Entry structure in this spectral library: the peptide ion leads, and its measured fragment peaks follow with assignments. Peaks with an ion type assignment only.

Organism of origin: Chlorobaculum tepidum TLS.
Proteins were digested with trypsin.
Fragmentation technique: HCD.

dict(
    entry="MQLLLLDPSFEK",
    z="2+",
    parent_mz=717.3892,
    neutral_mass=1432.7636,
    mzs=[607.308, 260.106, 373.190, 948.501, 1061.585, 1174.667, 835.417, 722.334, 243.080, 461.203, 227.175, 423.224, 199.180, 486.274, 510.255, 314.150, 355.234, 589.297, 185.092, 242.150, 276.155, 332.160, 258.144, 356.163, 340.258, 342.202, 232.112, 214.154, 642.862, 277.119],
    intensities=[100, 67, 36, 24, 22, 20, 16, 15, 12, 11, 8, 8, 7, 6, 5, 5, 4, 4, 4, 4, 4, 4, 3, 3, 3, 3, 3, 2, 2, 2],
    assignment=["y5", "b2", "b3", "y8", "y9", "y10", "y7", "y6", "b2-17", "PSFE internal", "LL internal", "y3", "LL-28 internal", "b4", "y4", "PSF-18 internal", "QLL internal", "y5-18", "PS internal", "QL internal", "y2", "PSF internal", "y2-18", "b3-17", "LLL internal", "LLD internal", "a2", "QL-28 internal", "y11-18^2", "FE internal"]
)
Probability: 99%

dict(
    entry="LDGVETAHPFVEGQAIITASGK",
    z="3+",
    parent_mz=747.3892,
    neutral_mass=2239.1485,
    mzs=[201.123, 1417.767, 229.118, 463.251, 576.335, 286.139, 439.194, 1064.040, 945.540, 672.402, 928.982, 1074.581, 291.168, 928.477, 689.416, 362.205, 211.108],
    intensities=[100, 91, 90, 79, 75, 57, 54, 46, 42, 38, 34, 32, 30, 26, 26, 26, 25],
    assignment=["a2", "y14", "b2", "y5", "y6", "b3", "ETAH internal", "y21^2", "y10", "y7-17", "y18^2 13C", "y11", "y3", "y18^2", "y7", "y4", "b2-18"]
)
Probability: 99%

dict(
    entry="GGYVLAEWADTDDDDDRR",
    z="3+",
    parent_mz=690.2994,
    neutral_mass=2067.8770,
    mzs=[846.858, 790.316, 278.114, 331.220, 504.205, 349.187, 377.182, 754.797, 896.391, 745.791, 597.237, 396.167, 235.144, 1105.404, 185.128, 201.087, 314.171, 387.166, 258.123, 781.306, 658.287, 185.165, 561.274, 446.246, 338.654, 561.718, 373.151, 213.159, 837.852, 502.192, 428.237, 1122.433, 461.117, 263.139, 681.763, 453.681],
    intensities=[100, 100, 93, 49, 48, 28, 26, 24, 23, 23, 20, 18, 18, 16, 15, 15, 14, 13, 12, 12, 12, 11, 11, 10, 10, 10, 10, 9, 8, 8, 8, 7, 7, 7, 7, 6],
    assignment=["y14^2", "y13^2", "b3", "y2", "y8^2", "a4", "b4", "y12^2", "y15^2", "y12-18^2", "y10^2", "y6^2", "YV-28 internal", "y9-17", "LA internal", "AE internal", "LAE internal", "y6-18^2", "WA internal", "y13-18^2", "y5-18", "VL-28 internal", "y4", "y3", "y5^2", "y9^2", "WAD internal", "VL internal", "y14-18^2", "EWAD internal", "y3-18", "y9", "DDDD internal", "YV internal", "y11-17^2", "y7^2"]
)
Probability: 99%